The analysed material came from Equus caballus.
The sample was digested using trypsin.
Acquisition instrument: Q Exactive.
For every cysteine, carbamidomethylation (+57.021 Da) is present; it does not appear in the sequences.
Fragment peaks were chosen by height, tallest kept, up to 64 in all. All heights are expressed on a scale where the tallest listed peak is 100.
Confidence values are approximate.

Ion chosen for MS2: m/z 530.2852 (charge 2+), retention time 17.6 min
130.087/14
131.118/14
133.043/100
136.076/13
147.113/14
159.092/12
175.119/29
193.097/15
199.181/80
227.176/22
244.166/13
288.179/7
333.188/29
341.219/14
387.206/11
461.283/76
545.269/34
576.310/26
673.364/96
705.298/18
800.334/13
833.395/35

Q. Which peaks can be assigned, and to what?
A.
| m/z | ion |
|---|---|
| 147.113 | y1 +K |
| 461.283 | y4 +GTR |
| 576.310 | y5 +D |
| 673.364 | y6 +P |
| 833.395 | y7 +C |
| 227.176 | b2 +LL |
| 387.206 | b3 +C |
| 130.087 | y1-17 |
| 199.181 | a2 |
| 133.043 | imm(C(cam)) |

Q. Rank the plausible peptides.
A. LLCPDGTRK, probability 0.99

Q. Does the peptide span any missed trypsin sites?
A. Missed after R8; count 1.